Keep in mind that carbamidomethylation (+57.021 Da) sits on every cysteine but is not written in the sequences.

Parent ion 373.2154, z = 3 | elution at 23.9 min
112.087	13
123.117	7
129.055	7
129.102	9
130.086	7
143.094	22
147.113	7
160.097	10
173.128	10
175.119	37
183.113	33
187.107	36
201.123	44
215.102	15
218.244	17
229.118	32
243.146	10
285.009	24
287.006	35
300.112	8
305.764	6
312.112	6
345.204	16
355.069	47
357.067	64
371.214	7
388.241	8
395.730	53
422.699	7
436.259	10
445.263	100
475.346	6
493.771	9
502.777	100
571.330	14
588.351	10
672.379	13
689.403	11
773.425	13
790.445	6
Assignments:
y1 +R 175.119
y3 +GR 388.241
y5 +SI 588.351
y6 +T 689.403
y6++ 345.204
y7 +T 790.445
y7++ 395.730
y8++ +V 445.263
y9++ +D 502.777
b2 +LD 229.118
y3-NH3 371.214
y5-NH3 571.330
y6-NH3 672.379
y7-NH3 773.425
y8-H2O++ 436.259
y9-H2O++ 493.771
a2 201.123
internal DV-CO 187.107
internal DV 215.102
R-NH3 immonium 112.087
Leading candidate: LDVTTSIGRR [99%]
PTMs: none
Molecular formula: C46H84N16O16
Monoisotopic mass: 1116.6251 Da
Precursor mass error: -0.7 ppm
Intensity explained: 62%
Order not shown by the fragments: S6-I7, G8-R9

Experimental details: Sample source (organism): Homo sapiens. The proteins were cleaved with trypsin. Spectrometer: Q Exactive.